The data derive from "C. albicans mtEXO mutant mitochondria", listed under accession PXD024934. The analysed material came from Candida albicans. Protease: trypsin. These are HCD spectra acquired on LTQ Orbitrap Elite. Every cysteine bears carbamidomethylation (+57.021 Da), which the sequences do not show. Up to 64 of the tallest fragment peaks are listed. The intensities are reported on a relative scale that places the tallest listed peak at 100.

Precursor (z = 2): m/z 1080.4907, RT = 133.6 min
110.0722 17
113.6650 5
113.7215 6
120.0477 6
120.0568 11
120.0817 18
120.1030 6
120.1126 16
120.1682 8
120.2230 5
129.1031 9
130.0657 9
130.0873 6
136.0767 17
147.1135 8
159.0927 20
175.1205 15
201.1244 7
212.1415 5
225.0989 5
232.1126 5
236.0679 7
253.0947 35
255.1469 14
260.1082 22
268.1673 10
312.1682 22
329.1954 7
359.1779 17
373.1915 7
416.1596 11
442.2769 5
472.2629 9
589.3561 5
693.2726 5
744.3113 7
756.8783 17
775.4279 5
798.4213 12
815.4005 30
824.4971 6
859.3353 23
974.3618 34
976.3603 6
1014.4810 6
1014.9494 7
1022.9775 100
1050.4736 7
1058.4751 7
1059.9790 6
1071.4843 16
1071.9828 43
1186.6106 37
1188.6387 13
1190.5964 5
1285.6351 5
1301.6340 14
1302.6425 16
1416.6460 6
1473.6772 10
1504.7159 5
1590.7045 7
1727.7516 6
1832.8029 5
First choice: DHYDRGDDFYTWFLGPR
Confidence: firm, 99%
Competing matches: nothing close
Molecular formula: C100H130N26O29 | Monoisotopic mass: 2158.9497 Da | Explained intensity: 66% | Bond coverage: 13 of 16 | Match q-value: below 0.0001 | Protein: Sphingolipid C9-methyltransferase (MTS1, Q5APD4) | Species: Candida albicans | Stretches of unproven order: F9-T11, G15-P16
Assigned peaks:
m/z 110.0722: immonium H
m/z 120.0817: immonium F
m/z 136.0767: immonium Y
m/z 159.0927: immonium W
m/z 175.1205: y1
m/z 225.0989: a2
m/z 253.0947: b2
m/z 255.1469: y2-17
m/z 268.1673: int LGP
m/z 312.1682: y3-17
m/z 329.1954: y3
m/z 416.1596: b3
m/z 442.2769: y4
m/z 589.3561: y5
m/z 693.2726: b11(2+)
m/z 744.3113: b6
m/z 775.4279: y6
m/z 815.4005: y13(2+)
m/z 859.3353: b7
m/z 974.3618: b8
m/z 1014.4810: y16-17(2+)
m/z 1022.9775: y16(2+)
m/z 1071.4843: precursor-18(2+)
m/z 1071.9828: precursor-17(2+)
m/z 1186.6106: y9
m/z 1301.6340: y10
m/z 1302.6425: y10 isotope
m/z 1416.6460: y11
m/z 1473.6772: y12